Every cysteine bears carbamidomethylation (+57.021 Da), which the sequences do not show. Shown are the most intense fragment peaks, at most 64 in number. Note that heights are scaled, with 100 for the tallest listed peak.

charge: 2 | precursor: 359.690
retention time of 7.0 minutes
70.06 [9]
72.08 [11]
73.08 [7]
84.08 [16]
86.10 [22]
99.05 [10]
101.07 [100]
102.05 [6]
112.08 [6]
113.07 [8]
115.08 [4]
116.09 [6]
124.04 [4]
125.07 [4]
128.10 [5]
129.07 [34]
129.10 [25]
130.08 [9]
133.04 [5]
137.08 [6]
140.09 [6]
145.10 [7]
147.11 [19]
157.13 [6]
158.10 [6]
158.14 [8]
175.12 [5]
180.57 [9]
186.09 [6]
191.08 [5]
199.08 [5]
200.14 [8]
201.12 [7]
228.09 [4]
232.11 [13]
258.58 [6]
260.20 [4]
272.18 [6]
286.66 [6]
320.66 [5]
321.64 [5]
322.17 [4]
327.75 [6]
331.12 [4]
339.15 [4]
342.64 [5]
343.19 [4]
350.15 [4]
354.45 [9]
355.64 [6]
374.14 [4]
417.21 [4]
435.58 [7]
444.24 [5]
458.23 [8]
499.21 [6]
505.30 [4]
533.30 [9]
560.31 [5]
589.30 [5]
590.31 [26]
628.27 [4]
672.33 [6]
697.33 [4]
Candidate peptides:
#1 GAGSGELK [85%]
Formula: C29H51N9O12; Intensity explained: 49%; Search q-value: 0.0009
Peaks accounted for: y1 +K = 147.11; y2 +L = 260.20; y5 +SGE = 533.30; y6 +G = 590.31; b2 +GA = 129.07; b3 +G = 186.09; y1-H2O = 129.10; y1-NH3 = 130.08; y6-H2O++ = 286.66; y7-H2O++ = 322.17; a2 = 101.07; a3 = 158.10; Imm-K-NH3 = 84.08; Imm-L/I = 86.10

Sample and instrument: Sample origin: Homo sapiens. Experimental condition: material: kidney explant tissue (formalin-fixed paraffin-embedded); clinical group: diabetic kidney disease. Cleavage enzyme: trypsin. MS/MS on 6550 iFunnel Q-TOF LC/MS, fragmentation by CID.